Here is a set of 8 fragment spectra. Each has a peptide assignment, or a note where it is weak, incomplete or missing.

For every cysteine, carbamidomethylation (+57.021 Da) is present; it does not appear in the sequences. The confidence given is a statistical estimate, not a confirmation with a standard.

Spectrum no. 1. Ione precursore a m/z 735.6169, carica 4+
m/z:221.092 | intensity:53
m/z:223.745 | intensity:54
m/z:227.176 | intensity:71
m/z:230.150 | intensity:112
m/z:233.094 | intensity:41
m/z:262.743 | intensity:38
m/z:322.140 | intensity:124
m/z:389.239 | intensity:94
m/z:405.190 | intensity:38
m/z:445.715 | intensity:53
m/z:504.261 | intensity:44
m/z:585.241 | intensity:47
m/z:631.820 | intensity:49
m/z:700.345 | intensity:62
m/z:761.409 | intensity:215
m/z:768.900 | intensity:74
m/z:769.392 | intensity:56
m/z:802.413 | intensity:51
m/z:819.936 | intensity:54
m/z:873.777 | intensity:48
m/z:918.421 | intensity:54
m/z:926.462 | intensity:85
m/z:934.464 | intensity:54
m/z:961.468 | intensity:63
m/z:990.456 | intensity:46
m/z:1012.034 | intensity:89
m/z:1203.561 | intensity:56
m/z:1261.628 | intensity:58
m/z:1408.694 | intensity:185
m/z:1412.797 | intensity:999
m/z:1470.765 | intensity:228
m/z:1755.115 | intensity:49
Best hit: GYTMSHQIAVDVTKFGDGGTIEKDLEK
Certainty: 90%
Ion assignments:
m/z:221.092 | intensity:53 | annotation:b2
m/z:223.745 | intensity:54 | annotation:n/a
m/z:227.176 | intensity:71 | annotation:n/a
m/z:230.150 | intensity:112 | annotation:n/a
m/z:233.094 | intensity:41 | annotation:n/a
m/z:262.743 | intensity:38 | annotation:n/a
m/z:322.140 | intensity:124 | annotation:b3
m/z:389.239 | intensity:94 | annotation:y3
m/z:405.190 | intensity:38 | annotation:n/a
m/z:445.715 | intensity:53 | annotation:n/a
m/z:504.261 | intensity:44 | annotation:y4
m/z:585.241 | intensity:47 | annotation:n/a
m/z:631.820 | intensity:49 | annotation:n/a
m/z:700.345 | intensity:62 | annotation:n/a
m/z:761.409 | intensity:215 | annotation:y6
m/z:768.900 | intensity:74 | annotation:y14 2+
m/z:769.392 | intensity:56 | annotation:n/a
m/z:802.413 | intensity:51 | annotation:n/a
m/z:819.936 | intensity:54 | annotation:n/a
m/z:873.777 | intensity:48 | annotation:n/a
m/z:918.421 | intensity:54 | annotation:b8
m/z:926.462 | intensity:85 | annotation:y17 2+
m/z:934.464 | intensity:54 | annotation:n/a
m/z:961.468 | intensity:63 | annotation:y26 3+
m/z:990.456 | intensity:46 | annotation:n/a
m/z:1012.034 | intensity:89 | annotation:n/a
m/z:1203.561 | intensity:56 | annotation:b11
m/z:1261.628 | intensity:58 | annotation:y12
m/z:1408.694 | intensity:185 | annotation:y13
m/z:1412.797 | intensity:999 | annotation:n/a
m/z:1470.765 | intensity:228 | annotation:n/a
m/z:1755.115 | intensity:49 | annotation:n/a

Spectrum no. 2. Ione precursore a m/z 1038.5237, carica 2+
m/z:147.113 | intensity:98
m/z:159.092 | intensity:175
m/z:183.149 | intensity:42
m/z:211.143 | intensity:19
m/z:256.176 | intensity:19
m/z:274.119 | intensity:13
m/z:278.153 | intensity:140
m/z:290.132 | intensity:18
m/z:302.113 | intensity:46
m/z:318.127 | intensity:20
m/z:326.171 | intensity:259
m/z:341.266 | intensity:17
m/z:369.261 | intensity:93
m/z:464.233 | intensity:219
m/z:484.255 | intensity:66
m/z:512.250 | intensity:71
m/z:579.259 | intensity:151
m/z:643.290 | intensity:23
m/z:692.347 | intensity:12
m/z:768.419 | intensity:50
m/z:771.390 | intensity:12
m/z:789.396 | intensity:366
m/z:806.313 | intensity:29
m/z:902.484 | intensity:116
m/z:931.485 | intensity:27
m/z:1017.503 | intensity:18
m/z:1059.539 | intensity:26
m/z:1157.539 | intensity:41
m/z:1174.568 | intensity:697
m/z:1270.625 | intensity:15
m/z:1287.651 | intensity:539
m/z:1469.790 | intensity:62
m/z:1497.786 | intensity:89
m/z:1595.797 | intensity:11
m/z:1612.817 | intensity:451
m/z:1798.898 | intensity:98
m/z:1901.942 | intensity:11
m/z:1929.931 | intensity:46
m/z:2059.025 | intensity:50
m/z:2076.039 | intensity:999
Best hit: RVLPNGMYQDIPIDWMK
Certainty: 99%
Ion assignments:
m/z:147.113 | intensity:98 | annotation:y1
m/z:159.092 | intensity:175 | annotation:immonium W
m/z:183.149 | intensity:42 | annotation:int LP-CO
m/z:211.143 | intensity:19 | annotation:int LP
m/z:256.176 | intensity:19 | annotation:b2
m/z:274.119 | intensity:13 | annotation:int DW-CO
m/z:278.153 | intensity:140 | annotation:y2
m/z:290.132 | intensity:18 | annotation:int WM-CO
m/z:302.113 | intensity:46 | annotation:int DW
m/z:318.127 | intensity:20 | annotation:int WM
m/z:326.171 | intensity:259 | annotation:int DIP
m/z:341.266 | intensity:17 | annotation:a3
m/z:369.261 | intensity:93 | annotation:b3
m/z:464.233 | intensity:219 | annotation:y3
m/z:484.255 | intensity:66 | annotation:n/a
m/z:512.250 | intensity:71 | annotation:int PIDW
m/z:579.259 | intensity:151 | annotation:y4
m/z:643.290 | intensity:23 | annotation:int PIDWM
m/z:692.347 | intensity:12 | annotation:y5
m/z:768.419 | intensity:50 | annotation:b7
m/z:771.390 | intensity:12 | annotation:y6-H2O
m/z:789.396 | intensity:366 | annotation:y6
m/z:806.313 | intensity:29 | annotation:n/a
m/z:902.484 | intensity:116 | annotation:y7
m/z:931.485 | intensity:27 | annotation:b8
m/z:1017.503 | intensity:18 | annotation:y8
m/z:1059.539 | intensity:26 | annotation:b9
m/z:1157.539 | intensity:41 | annotation:b10-NH3
m/z:1174.568 | intensity:697 | annotation:b10
m/z:1270.625 | intensity:15 | annotation:b11-NH3
m/z:1287.651 | intensity:539 | annotation:b11
m/z:1469.790 | intensity:62 | annotation:a13
m/z:1497.786 | intensity:89 | annotation:b13
m/z:1595.797 | intensity:11 | annotation:b14-NH3
m/z:1612.817 | intensity:451 | annotation:b14
m/z:1798.898 | intensity:98 | annotation:b15
m/z:1901.942 | intensity:11 | annotation:y16-H2O
m/z:1929.931 | intensity:46 | annotation:b16
m/z:2059.025 | intensity:50 | annotation:n/a
m/z:2076.039 | intensity:999 | annotation:prec

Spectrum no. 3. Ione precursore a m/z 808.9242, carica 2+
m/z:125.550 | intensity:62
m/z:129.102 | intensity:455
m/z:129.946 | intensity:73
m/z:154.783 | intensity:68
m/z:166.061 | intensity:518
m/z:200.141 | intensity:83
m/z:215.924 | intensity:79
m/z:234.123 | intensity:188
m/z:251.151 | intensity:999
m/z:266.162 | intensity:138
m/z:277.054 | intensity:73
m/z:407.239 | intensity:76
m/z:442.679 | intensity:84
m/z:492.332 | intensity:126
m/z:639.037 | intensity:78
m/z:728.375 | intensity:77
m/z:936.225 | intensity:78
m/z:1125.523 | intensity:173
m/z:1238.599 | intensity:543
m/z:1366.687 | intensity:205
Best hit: IHKLAWDAFTEGTK
Certainty: 60%
Other contenders: something else (40%)
Ion assignments:
m/z:125.550 | intensity:62 | annotation:n/a
m/z:129.102 | intensity:455 | annotation:y1-H2O
m/z:129.946 | intensity:73 | annotation:n/a
m/z:154.783 | intensity:68 | annotation:n/a
m/z:166.061 | intensity:518 | annotation:n/a
m/z:200.141 | intensity:83 | annotation:n/a
m/z:215.924 | intensity:79 | annotation:n/a
m/z:234.123 | intensity:188 | annotation:n/a
m/z:251.151 | intensity:999 | annotation:b2
m/z:266.162 | intensity:138 | annotation:int HK
m/z:277.054 | intensity:73 | annotation:n/a
m/z:407.239 | intensity:76 | annotation:n/a
m/z:442.679 | intensity:84 | annotation:n/a
m/z:492.332 | intensity:126 | annotation:b4
m/z:639.037 | intensity:78 | annotation:n/a
m/z:728.375 | intensity:77 | annotation:n/a
m/z:936.225 | intensity:78 | annotation:n/a
m/z:1125.523 | intensity:173 | annotation:y10
m/z:1238.599 | intensity:543 | annotation:y11
m/z:1366.687 | intensity:205 | annotation:y12

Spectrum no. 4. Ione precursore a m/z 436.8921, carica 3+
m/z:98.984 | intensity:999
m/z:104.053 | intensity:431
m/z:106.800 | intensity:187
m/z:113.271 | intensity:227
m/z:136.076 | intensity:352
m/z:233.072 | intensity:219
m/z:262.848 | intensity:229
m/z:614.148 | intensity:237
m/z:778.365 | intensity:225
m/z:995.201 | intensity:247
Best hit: KLASMPDYNAAK
Certainty: 60%
Other contenders: something else (40%)
Ion assignments:
m/z:98.984 | intensity:999 | annotation:n/a
m/z:104.053 | intensity:431 | annotation:immonium M
m/z:106.800 | intensity:187 | annotation:n/a
m/z:113.271 | intensity:227 | annotation:n/a
m/z:136.076 | intensity:352 | annotation:immonium Y
m/z:233.072 | intensity:219 | annotation:n/a
m/z:262.848 | intensity:229 | annotation:n/a
m/z:614.148 | intensity:237 | annotation:n/a
m/z:778.365 | intensity:225 | annotation:y7
m/z:995.201 | intensity:247 | annotation:n/a

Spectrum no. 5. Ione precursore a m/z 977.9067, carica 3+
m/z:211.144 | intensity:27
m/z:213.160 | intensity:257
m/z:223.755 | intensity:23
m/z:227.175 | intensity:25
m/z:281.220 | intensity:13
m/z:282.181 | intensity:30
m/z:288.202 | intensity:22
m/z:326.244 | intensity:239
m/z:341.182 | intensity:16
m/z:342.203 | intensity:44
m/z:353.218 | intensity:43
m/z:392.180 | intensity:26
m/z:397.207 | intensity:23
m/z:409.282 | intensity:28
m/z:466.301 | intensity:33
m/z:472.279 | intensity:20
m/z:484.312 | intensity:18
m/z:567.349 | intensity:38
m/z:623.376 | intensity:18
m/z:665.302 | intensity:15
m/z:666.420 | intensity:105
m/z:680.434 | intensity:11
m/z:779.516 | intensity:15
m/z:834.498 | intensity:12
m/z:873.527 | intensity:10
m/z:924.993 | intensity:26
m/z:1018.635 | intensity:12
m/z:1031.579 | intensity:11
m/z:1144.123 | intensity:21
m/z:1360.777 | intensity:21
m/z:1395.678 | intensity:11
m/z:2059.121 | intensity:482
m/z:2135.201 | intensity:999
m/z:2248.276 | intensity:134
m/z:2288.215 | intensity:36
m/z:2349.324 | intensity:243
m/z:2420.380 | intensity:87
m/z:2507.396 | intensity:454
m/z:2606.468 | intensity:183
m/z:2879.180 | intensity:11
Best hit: VLLVSATIPYELSSNVPINRVPPALLR
Certainty: 90%
Ion assignments:
m/z:211.144 | intensity:27 | annotation:int IP
m/z:213.160 | intensity:257 | annotation:b2
m/z:223.755 | intensity:23 | annotation:n/a
m/z:227.175 | intensity:25 | annotation:int LL
m/z:281.220 | intensity:13 | annotation:n/a
m/z:282.181 | intensity:30 | annotation:int PAL
m/z:288.202 | intensity:22 | annotation:y2
m/z:326.244 | intensity:239 | annotation:b3
m/z:341.182 | intensity:16 | annotation:n/a
m/z:342.203 | intensity:44 | annotation:n/a
m/z:353.218 | intensity:43 | annotation:n/a
m/z:392.180 | intensity:26 | annotation:n/a
m/z:397.207 | intensity:23 | annotation:n/a
m/z:409.282 | intensity:28 | annotation:n/a
m/z:466.301 | intensity:33 | annotation:n/a
m/z:472.279 | intensity:20 | annotation:n/a
m/z:484.312 | intensity:18 | annotation:n/a
m/z:567.349 | intensity:38 | annotation:n/a
m/z:623.376 | intensity:18 | annotation:n/a
m/z:665.302 | intensity:15 | annotation:n/a
m/z:666.420 | intensity:105 | annotation:n/a
m/z:680.434 | intensity:11 | annotation:n/a
m/z:779.516 | intensity:15 | annotation:n/a
m/z:834.498 | intensity:12 | annotation:n/a
m/z:873.527 | intensity:10 | annotation:y16 2+
m/z:924.993 | intensity:26 | annotation:n/a
m/z:1018.635 | intensity:12 | annotation:n/a
m/z:1031.579 | intensity:11 | annotation:n/a
m/z:1144.123 | intensity:21 | annotation:n/a
m/z:1360.777 | intensity:21 | annotation:n/a
m/z:1395.678 | intensity:11 | annotation:n/a
m/z:2059.121 | intensity:482 | annotation:n/a
m/z:2135.201 | intensity:999 | annotation:y19
m/z:2248.276 | intensity:134 | annotation:y20
m/z:2288.215 | intensity:36 | annotation:n/a
m/z:2349.324 | intensity:243 | annotation:y21
m/z:2420.380 | intensity:87 | annotation:y22
m/z:2507.396 | intensity:454 | annotation:y23
m/z:2606.468 | intensity:183 | annotation:y24
m/z:2879.180 | intensity:11 | annotation:n/a

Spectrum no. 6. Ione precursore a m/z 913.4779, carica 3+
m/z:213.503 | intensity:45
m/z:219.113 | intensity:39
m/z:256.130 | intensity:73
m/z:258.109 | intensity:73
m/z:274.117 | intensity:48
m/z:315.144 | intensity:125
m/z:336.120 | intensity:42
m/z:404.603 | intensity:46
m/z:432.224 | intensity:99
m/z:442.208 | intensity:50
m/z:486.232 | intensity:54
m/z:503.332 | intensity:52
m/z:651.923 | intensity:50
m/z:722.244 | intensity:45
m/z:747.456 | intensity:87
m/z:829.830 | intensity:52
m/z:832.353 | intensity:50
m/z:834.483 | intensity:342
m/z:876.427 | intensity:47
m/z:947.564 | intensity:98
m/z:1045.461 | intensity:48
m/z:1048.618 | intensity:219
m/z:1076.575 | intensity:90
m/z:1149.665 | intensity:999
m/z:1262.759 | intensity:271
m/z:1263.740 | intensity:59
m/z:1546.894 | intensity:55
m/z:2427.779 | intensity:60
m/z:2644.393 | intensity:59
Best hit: VSSWQEQEAFGNIITTLSMLSLKR
Certainty: 90%
Ion assignments:
m/z:213.503 | intensity:45 | annotation:n/a
m/z:219.113 | intensity:39 | annotation:int AF
m/z:256.130 | intensity:73 | annotation:b3-H2O
m/z:258.109 | intensity:73 | annotation:int QE
m/z:274.117 | intensity:48 | annotation:int SW
m/z:315.144 | intensity:125 | annotation:int WQ
m/z:336.120 | intensity:42 | annotation:n/a
m/z:404.603 | intensity:46 | annotation:n/a
m/z:432.224 | intensity:99 | annotation:int FGNI
m/z:442.208 | intensity:50 | annotation:b4-H2O
m/z:486.232 | intensity:54 | annotation:n/a
m/z:503.332 | intensity:52 | annotation:y4
m/z:651.923 | intensity:50 | annotation:n/a
m/z:722.244 | intensity:45 | annotation:n/a
m/z:747.456 | intensity:87 | annotation:y6
m/z:829.830 | intensity:52 | annotation:n/a
m/z:832.353 | intensity:50 | annotation:n/a
m/z:834.483 | intensity:342 | annotation:y7
m/z:876.427 | intensity:47 | annotation:n/a
m/z:947.564 | intensity:98 | annotation:y8
m/z:1045.461 | intensity:48 | annotation:b9
m/z:1048.618 | intensity:219 | annotation:y9
m/z:1076.575 | intensity:90 | annotation:n/a
m/z:1149.665 | intensity:999 | annotation:y10
m/z:1262.759 | intensity:271 | annotation:y11
m/z:1263.740 | intensity:59 | annotation:n/a
m/z:1546.894 | intensity:55 | annotation:y14
m/z:2427.779 | intensity:60 | annotation:n/a
m/z:2644.393 | intensity:59 | annotation:n/a

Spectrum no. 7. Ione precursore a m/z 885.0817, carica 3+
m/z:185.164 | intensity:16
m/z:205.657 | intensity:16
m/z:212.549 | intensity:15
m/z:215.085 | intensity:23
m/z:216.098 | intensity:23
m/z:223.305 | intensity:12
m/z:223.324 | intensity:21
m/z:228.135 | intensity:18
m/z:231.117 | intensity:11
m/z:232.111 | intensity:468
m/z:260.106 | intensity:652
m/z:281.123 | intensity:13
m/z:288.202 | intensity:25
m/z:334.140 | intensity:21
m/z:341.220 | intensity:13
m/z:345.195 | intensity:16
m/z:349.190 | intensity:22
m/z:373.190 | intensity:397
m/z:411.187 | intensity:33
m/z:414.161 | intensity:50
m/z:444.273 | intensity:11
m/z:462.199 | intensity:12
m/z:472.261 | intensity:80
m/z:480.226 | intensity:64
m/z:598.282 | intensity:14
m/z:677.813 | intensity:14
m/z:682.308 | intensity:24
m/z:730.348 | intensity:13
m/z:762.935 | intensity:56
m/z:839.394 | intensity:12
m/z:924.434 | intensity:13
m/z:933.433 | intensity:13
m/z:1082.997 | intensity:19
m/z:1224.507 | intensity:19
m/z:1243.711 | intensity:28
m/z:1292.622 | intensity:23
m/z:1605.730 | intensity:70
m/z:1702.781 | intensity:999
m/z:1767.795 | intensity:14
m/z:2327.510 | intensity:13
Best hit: CVIVQSTYPPTDTHLMQAMMMAK
Certainty: 90%
Ion assignments:
m/z:185.164 | intensity:16 | annotation:n/a
m/z:205.657 | intensity:16 | annotation:n/a
m/z:212.549 | intensity:15 | annotation:n/a
m/z:215.085 | intensity:23 | annotation:n/a
m/z:216.098 | intensity:23 | annotation:int QS
m/z:223.305 | intensity:12 | annotation:n/a
m/z:223.324 | intensity:21 | annotation:n/a
m/z:228.135 | intensity:18 | annotation:int VQ
m/z:231.117 | intensity:11 | annotation:n/a
m/z:232.111 | intensity:468 | annotation:a2
m/z:260.106 | intensity:652 | annotation:b2
m/z:281.123 | intensity:13 | annotation:n/a
m/z:288.202 | intensity:25 | annotation:n/a
m/z:334.140 | intensity:21 | annotation:n/a
m/z:341.220 | intensity:13 | annotation:int IVQ
m/z:345.195 | intensity:16 | annotation:a3
m/z:349.190 | intensity:22 | annotation:y3
m/z:373.190 | intensity:397 | annotation:b3
m/z:411.187 | intensity:33 | annotation:int PPTD
m/z:414.161 | intensity:50 | annotation:n/a
m/z:444.273 | intensity:11 | annotation:n/a
m/z:462.199 | intensity:12 | annotation:n/a
m/z:472.261 | intensity:80 | annotation:b4
m/z:480.226 | intensity:64 | annotation:y4
m/z:598.282 | intensity:14 | annotation:n/a
m/z:677.813 | intensity:14 | annotation:n/a
m/z:682.308 | intensity:24 | annotation:y6
m/z:730.348 | intensity:13 | annotation:n/a
m/z:762.935 | intensity:56 | annotation:n/a
m/z:839.394 | intensity:12 | annotation:n/a
m/z:924.434 | intensity:13 | annotation:n/a
m/z:933.433 | intensity:13 | annotation:y16 2+
m/z:1082.997 | intensity:19 | annotation:n/a
m/z:1224.507 | intensity:19 | annotation:n/a
m/z:1243.711 | intensity:28 | annotation:n/a
m/z:1292.622 | intensity:23 | annotation:n/a
m/z:1605.730 | intensity:70 | annotation:y14
m/z:1702.781 | intensity:999 | annotation:y15
m/z:1767.795 | intensity:14 | annotation:n/a
m/z:2327.510 | intensity:13 | annotation:n/a

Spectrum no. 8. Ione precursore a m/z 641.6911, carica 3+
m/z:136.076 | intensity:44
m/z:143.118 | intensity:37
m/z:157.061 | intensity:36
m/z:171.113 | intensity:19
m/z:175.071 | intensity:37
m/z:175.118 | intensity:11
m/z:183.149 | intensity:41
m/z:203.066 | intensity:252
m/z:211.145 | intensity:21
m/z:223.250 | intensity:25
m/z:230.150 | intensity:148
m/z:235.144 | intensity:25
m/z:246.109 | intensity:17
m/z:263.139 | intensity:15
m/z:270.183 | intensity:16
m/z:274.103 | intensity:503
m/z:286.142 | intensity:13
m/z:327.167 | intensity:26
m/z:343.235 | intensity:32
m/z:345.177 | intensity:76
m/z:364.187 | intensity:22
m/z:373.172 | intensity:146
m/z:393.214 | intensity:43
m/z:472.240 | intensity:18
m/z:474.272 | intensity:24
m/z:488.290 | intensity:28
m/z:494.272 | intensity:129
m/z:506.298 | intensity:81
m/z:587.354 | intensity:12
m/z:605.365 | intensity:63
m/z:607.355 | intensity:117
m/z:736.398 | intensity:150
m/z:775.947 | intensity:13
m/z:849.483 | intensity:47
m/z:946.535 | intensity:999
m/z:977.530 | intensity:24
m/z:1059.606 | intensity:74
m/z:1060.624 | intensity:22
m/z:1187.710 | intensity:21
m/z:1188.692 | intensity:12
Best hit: SDAVVYTKIPIEIGVYR
Certainty: 99%
Ion assignments:
m/z:136.076 | intensity:44 | annotation:immonium Y
m/z:143.118 | intensity:37 | annotation:int AV-CO
m/z:157.061 | intensity:36 | annotation:n/a
m/z:171.113 | intensity:19 | annotation:int AV
m/z:175.071 | intensity:37 | annotation:a2
m/z:175.118 | intensity:11 | annotation:y1
m/z:183.149 | intensity:41 | annotation:int IP-CO
m/z:203.066 | intensity:252 | annotation:b2
m/z:211.145 | intensity:21 | annotation:int IP
m/z:223.250 | intensity:25 | annotation:n/a
m/z:230.150 | intensity:148 | annotation:int TK
m/z:235.144 | intensity:25 | annotation:int VY-CO
m/z:246.109 | intensity:17 | annotation:a3
m/z:263.139 | intensity:15 | annotation:int VY
m/z:270.183 | intensity:16 | annotation:int AVV
m/z:274.103 | intensity:503 | annotation:b3
m/z:286.142 | intensity:13 | annotation:int DAV
m/z:327.167 | intensity:26 | annotation:n/a
m/z:343.235 | intensity:32 | annotation:int TKI
m/z:345.177 | intensity:76 | annotation:a4
m/z:364.187 | intensity:22 | annotation:int VYT
m/z:373.172 | intensity:146 | annotation:b4
m/z:393.214 | intensity:43 | annotation:int YTK
m/z:472.240 | intensity:18 | annotation:b5
m/z:474.272 | intensity:24 | annotation:n/a
m/z:488.290 | intensity:28 | annotation:n/a
m/z:494.272 | intensity:129 | annotation:y4
m/z:506.298 | intensity:81 | annotation:int YTKI
m/z:587.354 | intensity:12 | annotation:n/a
m/z:605.365 | intensity:63 | annotation:n/a
m/z:607.355 | intensity:117 | annotation:y5
m/z:736.398 | intensity:150 | annotation:y6
m/z:775.947 | intensity:13 | annotation:y13 2+
m/z:849.483 | intensity:47 | annotation:y7
m/z:946.535 | intensity:999 | annotation:y8
m/z:977.530 | intensity:24 | annotation:b9
m/z:1059.606 | intensity:74 | annotation:n/a
m/z:1060.624 | intensity:22 | annotation:n/a
m/z:1187.710 | intensity:21 | annotation:y10
m/z:1188.692 | intensity:12 | annotation:n/a

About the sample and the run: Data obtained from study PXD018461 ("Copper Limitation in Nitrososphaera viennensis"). Species sampled: Nitrososphaera viennensis EN76. The digestion used trypsin. Instrument for these spectra: Q Exactive Plus. Fragment m/z values are singly charged equivalents where a charge could be assigned, and as recorded otherwise.